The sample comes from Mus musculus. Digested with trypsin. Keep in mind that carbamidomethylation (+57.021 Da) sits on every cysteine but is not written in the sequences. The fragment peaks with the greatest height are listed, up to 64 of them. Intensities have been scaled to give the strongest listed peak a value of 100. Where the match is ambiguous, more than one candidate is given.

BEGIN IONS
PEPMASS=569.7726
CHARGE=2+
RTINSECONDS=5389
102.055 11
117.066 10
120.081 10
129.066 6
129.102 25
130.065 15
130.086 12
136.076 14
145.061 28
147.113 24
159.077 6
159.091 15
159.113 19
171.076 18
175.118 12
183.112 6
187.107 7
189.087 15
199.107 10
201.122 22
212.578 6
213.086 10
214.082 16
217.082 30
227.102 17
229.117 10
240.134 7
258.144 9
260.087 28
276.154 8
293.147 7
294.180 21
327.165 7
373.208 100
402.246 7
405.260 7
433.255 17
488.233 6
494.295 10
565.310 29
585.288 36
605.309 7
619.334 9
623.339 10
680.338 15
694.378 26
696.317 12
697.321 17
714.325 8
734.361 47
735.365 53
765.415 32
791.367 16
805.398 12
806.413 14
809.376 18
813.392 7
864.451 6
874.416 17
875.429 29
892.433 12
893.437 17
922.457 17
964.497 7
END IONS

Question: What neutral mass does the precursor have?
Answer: 1137.531 Da, calculated as (m/z − 1.00728) × 2.

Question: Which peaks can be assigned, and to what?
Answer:
136.076,imm. Y
175.118,y1
189.087,a2
217.082,b2
402.246,y3
565.310,y4
680.338,y5
791.367,y6-H2O
809.376,y6
922.457,y7

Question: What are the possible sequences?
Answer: TDLT(+27.99)DYLNR
Posterior probability: 90%
Alternatives: n/a

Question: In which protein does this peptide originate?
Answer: Cytochrome b-c1 complex subunit 1, mitochondrial (Uqcrc1, Q9CZ13), residues 214 to 222.

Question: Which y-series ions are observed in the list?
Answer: y1, y3, y4, y5, y6 and y7.

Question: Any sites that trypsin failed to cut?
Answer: Count: 0.

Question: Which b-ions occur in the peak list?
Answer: b2.